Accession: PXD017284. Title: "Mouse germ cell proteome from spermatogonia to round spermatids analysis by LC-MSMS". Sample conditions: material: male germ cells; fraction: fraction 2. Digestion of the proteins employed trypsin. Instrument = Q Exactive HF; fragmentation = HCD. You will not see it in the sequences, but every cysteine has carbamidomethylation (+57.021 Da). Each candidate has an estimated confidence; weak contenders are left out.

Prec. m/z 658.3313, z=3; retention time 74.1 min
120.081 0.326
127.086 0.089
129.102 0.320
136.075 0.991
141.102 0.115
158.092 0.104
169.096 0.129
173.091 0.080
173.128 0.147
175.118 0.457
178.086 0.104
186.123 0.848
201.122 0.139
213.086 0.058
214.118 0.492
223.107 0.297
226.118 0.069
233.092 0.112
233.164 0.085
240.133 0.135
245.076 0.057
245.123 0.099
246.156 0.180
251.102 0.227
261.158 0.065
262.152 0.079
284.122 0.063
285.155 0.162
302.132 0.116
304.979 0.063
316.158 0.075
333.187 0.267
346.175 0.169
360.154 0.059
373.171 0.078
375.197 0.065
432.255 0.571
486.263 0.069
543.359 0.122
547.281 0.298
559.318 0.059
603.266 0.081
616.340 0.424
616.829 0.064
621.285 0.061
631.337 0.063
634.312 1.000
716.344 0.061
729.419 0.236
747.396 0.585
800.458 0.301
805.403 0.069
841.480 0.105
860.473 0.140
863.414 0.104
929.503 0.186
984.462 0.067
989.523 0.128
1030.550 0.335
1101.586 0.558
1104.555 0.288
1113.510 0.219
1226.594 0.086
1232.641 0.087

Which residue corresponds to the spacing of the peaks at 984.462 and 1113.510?
The two peaks differ by 129.048; this matches glutamate (E), residue mass 129.043.

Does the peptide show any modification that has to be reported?
No modifications to list.

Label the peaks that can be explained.
175.118	y1 +R
262.152	y2 +S
333.187	y3 +A
432.255	y4 +V
547.281	y5 +D
634.312	y6 +S
747.396	y7 +L
860.473	y8 +I
989.523	y9 +E
1104.555	y10 +D
1232.641	y11 +K
616.829	y11++
805.403	y14++ +FTE
251.102	b2 +YS
984.462	b8
1113.510	b9 +E
1226.594	b10 +I
158.092	y1-NH3
245.123	y2-NH3
316.158	y3-NH3
486.263	y9-H2O++
233.092	b2-H2O
346.175	b3-H2O
223.107	a2
173.128	int. SI-CO
201.122	int. SI
233.164	int. IF-CO
245.076	int. DE
261.158	int. IF
284.122	int. SDV-H2O
302.132	int. SDV
373.171	int. EKD
120.081	immonium F
136.075	immonium Y

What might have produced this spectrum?
YSIFTEKDEILSDVASR (prob. 0.99)

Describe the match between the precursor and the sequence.
A theoretical m/z of 658.3336 puts the error at -3.5 ppm.

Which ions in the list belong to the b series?
b2, b8, b9 and b10.

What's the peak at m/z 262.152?
Peak at m/z 262.152, assigned y2: the last 2 residues (SR), charge 1+.